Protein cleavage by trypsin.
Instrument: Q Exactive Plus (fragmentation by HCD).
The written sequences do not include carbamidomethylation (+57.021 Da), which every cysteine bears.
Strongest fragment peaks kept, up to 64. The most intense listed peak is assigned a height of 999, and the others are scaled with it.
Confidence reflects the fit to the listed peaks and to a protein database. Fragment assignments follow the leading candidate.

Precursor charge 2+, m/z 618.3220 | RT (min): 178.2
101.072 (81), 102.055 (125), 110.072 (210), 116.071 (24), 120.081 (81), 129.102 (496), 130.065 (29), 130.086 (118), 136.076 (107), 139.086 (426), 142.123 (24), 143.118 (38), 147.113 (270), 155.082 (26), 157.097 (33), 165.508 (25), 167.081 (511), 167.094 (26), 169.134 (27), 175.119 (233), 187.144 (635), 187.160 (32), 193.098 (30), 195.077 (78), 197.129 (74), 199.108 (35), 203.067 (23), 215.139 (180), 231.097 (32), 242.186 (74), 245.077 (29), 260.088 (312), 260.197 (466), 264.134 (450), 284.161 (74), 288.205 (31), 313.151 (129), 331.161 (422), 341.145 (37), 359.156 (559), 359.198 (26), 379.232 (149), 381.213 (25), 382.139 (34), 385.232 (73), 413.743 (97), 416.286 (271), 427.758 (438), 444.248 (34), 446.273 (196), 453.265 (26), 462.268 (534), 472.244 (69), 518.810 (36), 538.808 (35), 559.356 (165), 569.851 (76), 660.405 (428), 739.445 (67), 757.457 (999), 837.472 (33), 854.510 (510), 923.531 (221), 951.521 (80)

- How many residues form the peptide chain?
  Residue count: 11.

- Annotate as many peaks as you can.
  - y1, 175.119
- y2, 288.205
- y4, 446.273
- y5, 559.356
- y6, 660.405
- y7, 757.457
- y7++, 379.232
- y8, 854.510
- y8++, 427.758
- b2, 215.139
- b3, 382.139
- y7-H2O, 739.445
- y9-H3PO4, 923.531
- y9-H3PO4++, 462.268
- y10-H3PO4++, 518.810
- b2-H2O, 197.129
- b3-H3PO4, 284.161
- b4-H3PO4, 381.213
- a2, 187.144
- internal-PT, 199.108

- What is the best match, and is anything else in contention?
  1) TIS[Phospho]PPTLGTLR | high

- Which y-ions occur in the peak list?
  y1, y2, y4, y5, y6, y7 and y8.